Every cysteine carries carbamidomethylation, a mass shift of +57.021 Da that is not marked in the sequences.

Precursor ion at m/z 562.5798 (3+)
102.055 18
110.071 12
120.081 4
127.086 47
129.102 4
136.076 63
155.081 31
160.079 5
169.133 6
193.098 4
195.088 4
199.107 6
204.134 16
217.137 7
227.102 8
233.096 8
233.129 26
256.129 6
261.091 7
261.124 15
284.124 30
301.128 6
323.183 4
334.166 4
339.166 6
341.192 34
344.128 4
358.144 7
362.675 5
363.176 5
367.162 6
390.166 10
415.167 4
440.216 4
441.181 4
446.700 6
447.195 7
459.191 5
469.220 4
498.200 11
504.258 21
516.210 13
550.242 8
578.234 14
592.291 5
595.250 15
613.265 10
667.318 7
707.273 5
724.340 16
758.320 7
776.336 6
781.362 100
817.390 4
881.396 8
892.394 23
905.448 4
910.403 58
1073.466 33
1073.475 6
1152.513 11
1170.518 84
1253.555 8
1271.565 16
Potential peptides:
1) GPEMTPYEGGYYHGK	very strong
Modified residues: none
Explained intensity: 88%
Backbone bonds with an ion: 12 of 14
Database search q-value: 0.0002
Neutral mass: 1684.718 Da
Residues the ladder does not order: G1-P2, G14-K15
Ions assigned: 204.13 is y2, 341.19 is y3, 504.26 is y4, 667.32 is y5, 334.17 is y5²⁺, 724.34 is y6, 362.68 is y6²⁺, 781.36 is y7, 910.40 is y8, 1073.47 is y9, 1170.52 is y10, 1271.57 is y11, 155.08 is b2, 284.12 is b3, 415.17 is b4, 516.21 is b5, 613.27 is b6, 776.34 is b7, 129.10 is y1-H2O, 323.18 is y3-H2O, 892.39 is y8-H2O, 446.70 is y8-H2O²⁺, 447.20 is y8-NH3²⁺, 1152.51 is y10-H2O, 1253.56 is y11-H2O, 498.20 is b5-H2O, 595.25 is b6-H2O, 758.32 is b7-H2O, 127.09 is a2, 256.13 is a3, 195.09 is int. HG, 199.11 is int. TP, 227.10 is int. PE, 233.10 is int. MT, 233.13 is int. PY-CO, 261.09 is int. EM, 261.12 is int. PY, 301.13 is int. YH, 358.14 is int. PEM, 390.17 is int. PYE, 459.19 is int. PEMT, 102.06 is imm E, 110.07 is imm H, 136.08 is imm Y

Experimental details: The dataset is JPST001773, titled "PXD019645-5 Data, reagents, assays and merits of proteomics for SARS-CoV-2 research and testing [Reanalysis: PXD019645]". Cell lysate digested and fractionated offline (about 48 fractions); fractions analysed by LC-MS/MS on an Orbitrap Fusion Lumos, processed with MaxQuant. Digestion enzyme: trypsin. Spectra from Orbitrap Fusion Lumos.